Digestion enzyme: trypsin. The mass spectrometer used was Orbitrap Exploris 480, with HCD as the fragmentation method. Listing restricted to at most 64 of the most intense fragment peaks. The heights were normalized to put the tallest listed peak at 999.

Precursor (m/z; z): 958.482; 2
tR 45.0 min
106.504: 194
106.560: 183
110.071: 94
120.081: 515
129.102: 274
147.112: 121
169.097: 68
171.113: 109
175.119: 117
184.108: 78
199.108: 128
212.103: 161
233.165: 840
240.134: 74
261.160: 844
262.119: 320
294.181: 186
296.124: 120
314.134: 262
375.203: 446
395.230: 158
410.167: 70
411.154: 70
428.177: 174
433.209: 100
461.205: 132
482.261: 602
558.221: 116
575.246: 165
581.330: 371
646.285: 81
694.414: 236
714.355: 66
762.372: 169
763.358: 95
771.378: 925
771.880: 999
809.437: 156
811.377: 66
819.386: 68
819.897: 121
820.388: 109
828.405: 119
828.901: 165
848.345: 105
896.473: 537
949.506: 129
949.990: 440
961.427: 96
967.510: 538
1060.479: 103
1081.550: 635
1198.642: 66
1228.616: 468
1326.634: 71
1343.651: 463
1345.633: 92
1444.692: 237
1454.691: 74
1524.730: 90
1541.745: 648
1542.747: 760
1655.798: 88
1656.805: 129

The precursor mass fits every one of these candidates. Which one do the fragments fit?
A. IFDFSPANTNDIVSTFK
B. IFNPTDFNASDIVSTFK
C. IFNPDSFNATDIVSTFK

Candidate B.

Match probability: 90%
Assigned peaks: 771.880: y14++ M+1, 771.378: y14++, 261.160: b2, 233.165: a2, 1542.747: y14 M+1, 1541.745: y14, 1081.550: y10, 482.261: y4, 967.510: y9, 896.473: y8, 120.081: imm(F), 1228.616: y11, 1343.651: y12, 375.203: b3, 581.330: y5, 262.119: int(FN), 129.102: y1-H2O, 314.134: int(PTD), 1444.692: y13, 694.414: y6, 294.181: y2, 428.177: int(NPTD), 762.372: y14-H2O++, 575.246: int(PTDFN), 828.901: y15++ M+1, 212.103: int(NP), 395.230: y3, 809.437: y7, 461.205: int(PTDF), 949.506: y9-H2O, 1656.805: y15 M+1, 199.108: int(PT), 147.112: y1, 819.897: y15-NH3++, 296.124: int(PTD-H2O), 828.405: y15++, 171.113: int(PT-CO), 1524.730: y14-NH3, 1655.798: y15, 646.285: int(PTDFNA), 184.108: int(NP-CO), 1326.634: y12-NH3, 819.386: y15-H2O++